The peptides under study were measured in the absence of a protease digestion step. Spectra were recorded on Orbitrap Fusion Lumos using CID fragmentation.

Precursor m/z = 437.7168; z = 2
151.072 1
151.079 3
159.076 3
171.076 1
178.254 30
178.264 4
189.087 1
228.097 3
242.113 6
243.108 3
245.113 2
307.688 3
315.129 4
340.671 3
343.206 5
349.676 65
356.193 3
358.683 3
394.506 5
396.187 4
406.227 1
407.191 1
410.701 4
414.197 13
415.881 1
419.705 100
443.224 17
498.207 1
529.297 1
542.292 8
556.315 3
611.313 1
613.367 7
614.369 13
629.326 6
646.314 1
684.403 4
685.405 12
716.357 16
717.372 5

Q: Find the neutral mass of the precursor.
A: 873.419 Da, found by subtracting 1.00728 from the m/z and multiplying the difference by 2.

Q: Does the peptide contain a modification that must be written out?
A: No.

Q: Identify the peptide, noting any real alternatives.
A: ASSSVSISH (0.99)

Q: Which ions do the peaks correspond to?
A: 243.11: y2 +SH, 356.19: y3 +I, 443.22: y4 +S, 542.29: y5 +V, 629.33: y6 +S, 716.36: y7 +S, 358.68: y7^2, 159.08: b2 +AS, 611.31: y6-18, 349.68: y7-18^2, 228.10: b3-18, 315.13: b4-18, 414.20: b5-18

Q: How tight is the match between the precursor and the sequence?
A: The error is -0.2 ppm relative to the theoretical m/z of 437.7169.

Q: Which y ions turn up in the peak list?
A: y2, y3, y4, y5, y6 and y7.

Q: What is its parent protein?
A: Lamin-B1 (LMNB1, P20700), residues 426 to 434.

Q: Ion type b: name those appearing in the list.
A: b2.